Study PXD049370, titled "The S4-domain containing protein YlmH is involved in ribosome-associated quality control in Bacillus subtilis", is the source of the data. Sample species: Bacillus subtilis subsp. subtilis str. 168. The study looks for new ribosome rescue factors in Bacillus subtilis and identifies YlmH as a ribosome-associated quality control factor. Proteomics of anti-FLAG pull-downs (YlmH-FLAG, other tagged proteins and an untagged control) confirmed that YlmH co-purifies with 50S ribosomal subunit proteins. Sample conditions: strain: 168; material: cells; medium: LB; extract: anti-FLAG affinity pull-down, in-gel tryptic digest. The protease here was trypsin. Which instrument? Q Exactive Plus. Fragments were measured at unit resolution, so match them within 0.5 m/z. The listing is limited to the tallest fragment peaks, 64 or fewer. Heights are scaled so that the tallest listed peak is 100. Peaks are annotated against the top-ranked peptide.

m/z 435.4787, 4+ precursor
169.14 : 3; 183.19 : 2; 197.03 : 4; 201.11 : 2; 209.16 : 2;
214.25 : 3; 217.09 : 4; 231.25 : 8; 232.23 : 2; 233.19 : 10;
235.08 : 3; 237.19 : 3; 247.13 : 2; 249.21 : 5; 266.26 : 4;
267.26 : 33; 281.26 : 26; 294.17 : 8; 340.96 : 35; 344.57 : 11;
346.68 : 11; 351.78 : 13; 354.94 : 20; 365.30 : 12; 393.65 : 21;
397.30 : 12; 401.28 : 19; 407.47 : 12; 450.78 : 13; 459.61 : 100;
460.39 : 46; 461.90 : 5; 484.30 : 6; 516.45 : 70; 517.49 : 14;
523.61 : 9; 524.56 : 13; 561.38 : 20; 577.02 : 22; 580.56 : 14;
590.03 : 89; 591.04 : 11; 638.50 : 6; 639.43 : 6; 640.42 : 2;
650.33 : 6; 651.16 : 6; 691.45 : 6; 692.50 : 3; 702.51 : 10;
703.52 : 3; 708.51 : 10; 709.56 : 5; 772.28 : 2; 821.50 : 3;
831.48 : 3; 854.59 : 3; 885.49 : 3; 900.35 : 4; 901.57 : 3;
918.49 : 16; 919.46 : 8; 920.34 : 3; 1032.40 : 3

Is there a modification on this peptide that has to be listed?
Affirmative: oxidation on M11.

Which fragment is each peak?
183.19 b3²⁺, 249.21 b2-NH3, 281.26 b5²⁺, 294.17 y5²⁺, 344.57 y9³⁺, 346.68 b9³⁺, 351.78 y6²⁺, 354.94 b6²⁺, 365.30 b3, 393.65 y10³⁺, 407.47 y7-H2O²⁺, 450.78 y8-H2O²⁺, 516.45 y9²⁺, 561.38 b5, 577.02 b10²⁺, 590.03 y10²⁺, 639.43 y11²⁺, 650.33 b11²⁺, 702.51 y6, 703.52 y6 iso1, 708.51 b6, 709.56 b6 iso1, 821.50 b7, 831.48 y7, 918.49 y8, 919.46 y8 iso1

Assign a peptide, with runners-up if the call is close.
KHVPVFISEDM[Oxidation]VGHK [confident]

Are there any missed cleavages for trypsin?
1, namely after K1.

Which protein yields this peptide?
Small ribosomal subunit protein uS19 (rpsS, P21476), residues 56 to 70.